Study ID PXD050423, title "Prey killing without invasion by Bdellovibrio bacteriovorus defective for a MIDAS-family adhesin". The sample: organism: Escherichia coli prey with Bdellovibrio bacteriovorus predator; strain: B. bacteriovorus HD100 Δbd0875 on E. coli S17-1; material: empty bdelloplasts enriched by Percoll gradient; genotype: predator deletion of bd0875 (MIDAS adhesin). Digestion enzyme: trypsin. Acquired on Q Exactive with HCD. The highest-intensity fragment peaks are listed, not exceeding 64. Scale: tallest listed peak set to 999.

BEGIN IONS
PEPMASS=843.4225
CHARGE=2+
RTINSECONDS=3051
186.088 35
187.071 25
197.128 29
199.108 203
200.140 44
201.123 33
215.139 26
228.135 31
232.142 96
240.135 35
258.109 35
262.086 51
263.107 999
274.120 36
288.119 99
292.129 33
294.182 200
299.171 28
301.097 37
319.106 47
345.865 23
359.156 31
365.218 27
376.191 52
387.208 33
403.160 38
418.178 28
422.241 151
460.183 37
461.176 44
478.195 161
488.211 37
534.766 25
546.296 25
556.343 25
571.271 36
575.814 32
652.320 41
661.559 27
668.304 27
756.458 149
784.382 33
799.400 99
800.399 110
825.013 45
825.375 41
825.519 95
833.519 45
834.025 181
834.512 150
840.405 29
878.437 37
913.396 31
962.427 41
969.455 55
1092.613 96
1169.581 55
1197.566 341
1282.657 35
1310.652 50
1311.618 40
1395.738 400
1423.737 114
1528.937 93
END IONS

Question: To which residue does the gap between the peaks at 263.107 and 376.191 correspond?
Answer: Spacing 113.084 -> leucine or isoleucine (L/I), residue mass 113.084.

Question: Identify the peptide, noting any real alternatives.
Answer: DRPMAVNGQVEILPM[Oxidation] 99%

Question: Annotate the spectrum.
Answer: 199.108 [y2-CH4SO]; 263.107 [y2]; 376.191 [y3]; 534.766 [b10++]; 571.271 [b5]; 652.320 [b6-H2O]; 784.382 [b7]; 969.455 [b9]; 1169.581 [y11-NH3]; 1197.566 [b11]; 1282.657 [a12]; 1310.652 [b12]; 1395.738 [a13]; 1423.737 [b13]

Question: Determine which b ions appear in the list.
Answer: b5, b7, b9, b10, b11, b12 and b13.

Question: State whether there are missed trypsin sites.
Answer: No, none.